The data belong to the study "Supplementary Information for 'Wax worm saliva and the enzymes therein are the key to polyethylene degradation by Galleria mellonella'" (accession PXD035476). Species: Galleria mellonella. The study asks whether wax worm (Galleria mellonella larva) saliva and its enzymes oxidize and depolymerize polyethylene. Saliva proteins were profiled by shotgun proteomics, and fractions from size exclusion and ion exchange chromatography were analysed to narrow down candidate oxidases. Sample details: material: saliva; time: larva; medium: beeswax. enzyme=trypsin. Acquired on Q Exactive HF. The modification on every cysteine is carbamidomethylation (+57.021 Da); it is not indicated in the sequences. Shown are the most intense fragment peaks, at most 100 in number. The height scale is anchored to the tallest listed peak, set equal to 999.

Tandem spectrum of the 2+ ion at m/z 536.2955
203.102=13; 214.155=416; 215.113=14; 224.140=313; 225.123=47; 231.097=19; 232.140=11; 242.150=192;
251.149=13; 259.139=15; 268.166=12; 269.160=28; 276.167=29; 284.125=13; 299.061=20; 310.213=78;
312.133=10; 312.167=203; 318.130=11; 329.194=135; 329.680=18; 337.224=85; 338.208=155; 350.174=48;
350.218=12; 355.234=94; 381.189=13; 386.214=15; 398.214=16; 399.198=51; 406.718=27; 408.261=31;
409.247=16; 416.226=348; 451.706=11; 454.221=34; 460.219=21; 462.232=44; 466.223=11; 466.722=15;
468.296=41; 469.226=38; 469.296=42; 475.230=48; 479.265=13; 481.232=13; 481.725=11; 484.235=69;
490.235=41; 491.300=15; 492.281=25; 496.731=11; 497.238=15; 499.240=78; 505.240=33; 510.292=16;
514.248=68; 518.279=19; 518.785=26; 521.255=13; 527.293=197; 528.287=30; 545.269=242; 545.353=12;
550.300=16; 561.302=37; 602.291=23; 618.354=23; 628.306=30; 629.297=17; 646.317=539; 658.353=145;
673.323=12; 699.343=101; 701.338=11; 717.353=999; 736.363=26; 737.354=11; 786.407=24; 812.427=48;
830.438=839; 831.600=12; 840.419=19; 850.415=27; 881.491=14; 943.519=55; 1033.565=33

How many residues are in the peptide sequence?
A total of 10 residues.

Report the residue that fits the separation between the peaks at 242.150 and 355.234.
Delta = 113.084; match: leucine or isoleucine (L/I) (residue mass 113.084).

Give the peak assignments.
y2+ = 232.140 | y3+ = 329.194 | y4+ = 416.226 | y5+ = 545.269 | y6+ = 646.317 | y7+ = 717.353 | y8+ = 830.438 | y9+ = 943.519 | b2+ = 242.150 | b3+ = 355.234 | y2-NH3+ = 215.113 | y3-NH3+ = 312.167 | y4-H2O+ = 398.214 | y4-NH3+ = 399.198 | y6-H2O+ = 628.306 | y7-H2O+ = 699.343 | y7-H2O++ = 350.174 | y8-H2O+ = 812.427 | y8-H2O++ = 406.718 | b2-H2O+ = 224.140 | b2-NH3+ = 225.123 | b3-H2O+ = 337.224 | b3-NH3+ = 338.208 | b4-H2O+ = 408.261 | b4-NH3+ = 409.247 | b5-NH3+ = 510.292 | a2+ = 214.155 | prec-H2O++ = 527.293 | int TE-CO = 203.102 | int TE = 231.097 | int TES = 318.130

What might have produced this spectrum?
QLIATESPGR
Chance of being right: 0.99
Other contenders: none found

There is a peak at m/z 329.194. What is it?
Peak m/z 329.194 -> y3+: the last 3 residues (PGR), charge 1+.

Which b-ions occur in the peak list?
b2 and b3.

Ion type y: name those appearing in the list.
y2, y3, y4, y5, y6, y7, y8 and y9.

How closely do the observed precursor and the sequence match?
The calculated m/z is 536.2933, so the error is +4.1 ppm.